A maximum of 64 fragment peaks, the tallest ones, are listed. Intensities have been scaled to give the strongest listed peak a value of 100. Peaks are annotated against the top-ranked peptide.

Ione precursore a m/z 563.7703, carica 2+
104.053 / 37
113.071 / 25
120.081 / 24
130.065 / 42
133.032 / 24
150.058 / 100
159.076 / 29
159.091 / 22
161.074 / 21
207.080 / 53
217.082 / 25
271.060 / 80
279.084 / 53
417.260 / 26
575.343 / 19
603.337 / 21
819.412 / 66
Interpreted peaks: y1 = 150.06, y2 = 207.08, b3 = 417.26, b4 = 603.34, b6 = 819.41, a4 = 575.34, internal TG = 159.08, internal TD = 217.08, imm M = 104.05, imm F = 120.08, imm W = 159.09
Putative peptide: RLFWTDTGM 99%
Mods: none
Calculated monoisotopic mass: 1125.5277 Da
Precursor mass error: -1.5 ppm
Cleavages seen: 5 of 8
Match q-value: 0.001
Protein: Pro-epidermal growth factor (Egf, P07522)
Precursor neutral mass: 1125.526 Da
Cleavage: one end was not made by the enzyme
Residues whose order the peaks leave open: R1-F3, T5-D6

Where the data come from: Taxon: Rattus norvegicus. The sample: method: nanoLC-MS/MS, data-dependent acquisition, label-free. Protein cleavage by trypsin.